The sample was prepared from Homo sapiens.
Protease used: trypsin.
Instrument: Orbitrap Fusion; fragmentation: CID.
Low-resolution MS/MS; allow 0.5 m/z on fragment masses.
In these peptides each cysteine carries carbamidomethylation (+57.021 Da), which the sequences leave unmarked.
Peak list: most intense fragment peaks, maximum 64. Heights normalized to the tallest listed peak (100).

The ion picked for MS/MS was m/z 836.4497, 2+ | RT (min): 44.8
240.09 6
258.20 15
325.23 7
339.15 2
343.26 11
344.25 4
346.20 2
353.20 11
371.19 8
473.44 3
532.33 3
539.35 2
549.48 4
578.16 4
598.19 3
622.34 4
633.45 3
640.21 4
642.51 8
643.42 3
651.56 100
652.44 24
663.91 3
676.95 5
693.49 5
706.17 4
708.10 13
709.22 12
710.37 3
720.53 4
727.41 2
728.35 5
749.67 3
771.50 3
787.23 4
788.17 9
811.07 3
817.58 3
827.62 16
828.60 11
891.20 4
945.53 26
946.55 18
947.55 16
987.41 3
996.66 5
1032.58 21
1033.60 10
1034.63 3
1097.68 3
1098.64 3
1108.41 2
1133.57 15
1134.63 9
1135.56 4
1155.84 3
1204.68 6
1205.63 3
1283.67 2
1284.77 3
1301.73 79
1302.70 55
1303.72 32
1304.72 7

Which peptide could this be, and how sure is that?
VGTLPATSPQSTSVQAK
ID confidence: 0.99

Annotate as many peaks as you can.
  240.09 b3-H2O
  258.20 b3
  343.26 a4
  346.20 y3
  353.20 b4-H2O
  371.19 b4
  473.44 y9(2+)
  532.33 y5
  539.35 b6
  622.34 b7-H2O
  633.45 y6
  651.56 y13(2+)
  708.10 y14(2+)
  720.53 y7
  727.41 b8
  827.62 parent-H2O(2+)
  945.53 y9
  946.55 y9 M+1
  1032.58 y10
  1033.60 y10 M+1
  1133.57 y11
  1134.63 y11 M+1
  1204.68 y12
  1205.63 y12 M+1
  1283.67 y13-H2O
  1284.77 y13-NH3
  1301.73 y13
  1302.70 y13 M+1